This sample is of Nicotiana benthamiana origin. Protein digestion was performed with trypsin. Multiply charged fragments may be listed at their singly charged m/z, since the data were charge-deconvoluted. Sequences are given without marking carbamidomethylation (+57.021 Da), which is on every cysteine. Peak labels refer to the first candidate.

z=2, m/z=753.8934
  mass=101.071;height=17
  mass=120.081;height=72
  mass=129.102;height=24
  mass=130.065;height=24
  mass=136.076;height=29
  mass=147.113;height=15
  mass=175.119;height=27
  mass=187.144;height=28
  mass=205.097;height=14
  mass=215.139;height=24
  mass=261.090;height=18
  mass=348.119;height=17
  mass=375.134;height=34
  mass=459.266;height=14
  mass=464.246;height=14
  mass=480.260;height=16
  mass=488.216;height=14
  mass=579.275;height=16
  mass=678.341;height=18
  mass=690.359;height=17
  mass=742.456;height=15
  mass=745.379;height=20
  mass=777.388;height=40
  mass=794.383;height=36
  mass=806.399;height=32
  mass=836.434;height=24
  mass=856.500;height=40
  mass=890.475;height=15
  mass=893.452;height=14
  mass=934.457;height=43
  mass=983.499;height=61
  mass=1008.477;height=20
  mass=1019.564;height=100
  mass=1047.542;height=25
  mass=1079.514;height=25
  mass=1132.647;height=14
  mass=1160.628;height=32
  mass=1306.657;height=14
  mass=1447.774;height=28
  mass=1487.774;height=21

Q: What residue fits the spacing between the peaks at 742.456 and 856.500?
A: Measured gap 114.044 versus residue mass 114.043: a match to asparagine (N).

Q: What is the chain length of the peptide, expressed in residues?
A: The peptide has 13 residues.

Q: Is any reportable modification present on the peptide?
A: Yes, this peptide carries oxidation on M1 and oxidation on P2.

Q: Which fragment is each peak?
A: [(175.119, "y1 +R"), (459.266, "y4 +VQG"), (742.456, "y7 +ALV"), (856.500, "y8 +N"), (1019.564, "y9 +Y"), (1132.647, "y10 +I"), (261.090, "b2 +M[Oxidation]P[Oxidation]"), (375.134, "b3 +N"), (488.216, "b4 +I"), (745.379, "precursor-NH3^2"), (101.071, "imm Q"), (136.076, "imm Y")]

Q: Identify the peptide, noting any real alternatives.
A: {"M[Oxidation]P[Oxidation]NIYNALVVQGR": "high"}

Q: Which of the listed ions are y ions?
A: y1, y4, y7, y8, y9 and y10.

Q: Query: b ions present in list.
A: b2, b3 and b4.

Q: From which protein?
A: ATP synthase subunit beta, chloroplastic (atpB, Q3C1J5, Nicotiana sylvestris), residues 40 to 52 (not unique: other genes encoding it, 1).

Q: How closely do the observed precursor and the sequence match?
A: The computed m/z is 753.8903; the error is therefore +4.1 ppm.